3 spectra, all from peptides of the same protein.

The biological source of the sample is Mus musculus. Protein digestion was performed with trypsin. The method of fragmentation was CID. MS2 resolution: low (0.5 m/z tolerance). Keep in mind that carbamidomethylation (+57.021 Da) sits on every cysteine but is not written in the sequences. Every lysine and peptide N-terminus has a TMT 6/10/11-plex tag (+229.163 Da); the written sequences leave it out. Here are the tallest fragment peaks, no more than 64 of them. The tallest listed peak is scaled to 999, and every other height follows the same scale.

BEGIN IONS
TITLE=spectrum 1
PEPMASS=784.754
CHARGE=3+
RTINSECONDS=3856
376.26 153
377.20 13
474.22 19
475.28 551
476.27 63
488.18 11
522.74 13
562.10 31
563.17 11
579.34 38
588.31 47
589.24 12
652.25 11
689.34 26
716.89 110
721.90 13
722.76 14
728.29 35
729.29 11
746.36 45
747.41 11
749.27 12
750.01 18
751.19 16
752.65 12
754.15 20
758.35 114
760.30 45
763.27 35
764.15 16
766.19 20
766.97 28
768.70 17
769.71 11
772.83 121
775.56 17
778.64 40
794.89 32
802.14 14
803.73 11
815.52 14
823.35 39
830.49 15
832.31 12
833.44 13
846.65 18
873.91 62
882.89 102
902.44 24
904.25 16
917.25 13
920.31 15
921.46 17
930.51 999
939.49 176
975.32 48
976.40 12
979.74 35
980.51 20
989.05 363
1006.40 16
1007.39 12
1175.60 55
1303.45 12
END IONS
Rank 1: DTGQCLASLQESSGTIVK
Assignment confidence: high
Fragment annotation: {"y1": 376.26, "y2": 475.28, "y5": 746.36, "b7": 975.32, "b9": 1175.60, "b11^2": 716.89, "b12^2": 760.30, "b15^2": 882.89, "b16^2": 939.49, "b17^2": 989.05, "y5-H2O": 728.29, "y7-H2O": 902.44, "b9-H2O^2": 579.34, "b13-H2O^2": 794.89, "b14-H2O^2": 823.35, "b15-H2O^2": 873.91, "b16-H2O^2": 930.51, "a5": 763.27, "y13-NH3^2 or y13-H2O^2": 772.83, "y1 13C": 377.20, "y2 13C": 476.27, "y5-H2O 13C": 729.29, "y5 13C": 747.41, "b7 13C": 976.40}

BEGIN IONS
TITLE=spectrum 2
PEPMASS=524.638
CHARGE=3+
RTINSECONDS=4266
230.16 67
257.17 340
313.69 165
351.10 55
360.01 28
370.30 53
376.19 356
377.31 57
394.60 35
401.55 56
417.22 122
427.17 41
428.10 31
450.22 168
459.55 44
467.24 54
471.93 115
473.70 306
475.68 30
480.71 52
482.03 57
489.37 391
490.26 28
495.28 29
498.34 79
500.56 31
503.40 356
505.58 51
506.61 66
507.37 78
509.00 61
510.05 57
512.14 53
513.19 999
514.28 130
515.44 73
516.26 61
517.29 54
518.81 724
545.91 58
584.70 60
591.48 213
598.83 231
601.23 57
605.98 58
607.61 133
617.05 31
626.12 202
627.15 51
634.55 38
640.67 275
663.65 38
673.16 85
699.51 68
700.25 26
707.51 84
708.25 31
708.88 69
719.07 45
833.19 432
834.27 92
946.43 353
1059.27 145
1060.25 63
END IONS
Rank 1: CESLNILHK
Assignment confidence: high
Fragment annotation: {"y1": 376.19, "y2": 513.19, "y2^2": 257.17, "y3": 626.12, "y3^2": 313.69, "y4^2": 370.30, "y5^2": 427.17, "y8^2": 591.48, "b3": 605.98, "b4": 719.07, "b4^2": 360.01, "b5": 833.19, "b5^2": 417.22, "b6": 946.43, "b6^2": 473.70, "b7": 1059.27, "b8^2": 598.83, "y1 13C": 377.31, "y2 13C": 514.28, "y3 13C": 627.15, "b5 13C": 834.27, "b7 13C": 1060.25}

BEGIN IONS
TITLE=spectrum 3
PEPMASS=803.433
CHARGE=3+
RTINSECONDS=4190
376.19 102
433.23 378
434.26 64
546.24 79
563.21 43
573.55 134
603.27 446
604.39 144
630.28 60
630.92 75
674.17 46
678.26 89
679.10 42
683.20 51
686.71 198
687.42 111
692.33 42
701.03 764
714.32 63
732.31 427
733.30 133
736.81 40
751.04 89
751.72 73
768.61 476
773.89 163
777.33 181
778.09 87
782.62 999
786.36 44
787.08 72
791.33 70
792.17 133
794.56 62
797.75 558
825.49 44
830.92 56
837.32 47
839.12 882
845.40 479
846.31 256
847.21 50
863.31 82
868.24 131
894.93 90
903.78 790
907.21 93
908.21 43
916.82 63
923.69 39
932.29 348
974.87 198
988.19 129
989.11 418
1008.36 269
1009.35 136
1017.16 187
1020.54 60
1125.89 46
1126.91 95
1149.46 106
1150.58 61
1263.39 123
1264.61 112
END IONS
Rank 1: LGYSQEIENHYIEGLGK
Assignment confidence: high
Fragment annotation: {"y1": 376.19, "y2": 433.23, "y3": 546.24, "y4": 603.27, "y5": 732.31, "y6": 845.40, "y8^2": 573.55, "y9^2": 630.28, "b3": 563.21, "b7": 1020.54, "b8": 1149.46, "b9": 1263.39, "b10^2": 701.03, "b11^2": 782.62, "b12^2": 839.12, "b13^2": 903.78, "b14^2": 932.29, "b15^2": 988.19, "b16^2": 1017.16, "y5-H2O": 714.32, "b13-NH3^2 or b13-H2O^2": 894.93, "y2 13C": 434.26, "y4 13C": 604.39, "y5 13C": 733.30, "y6 13C": 846.31, "b8 13C": 1150.58}

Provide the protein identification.
NACHT and WD repeat domain-containing protein 2 (Nwd2, Q6P5U7).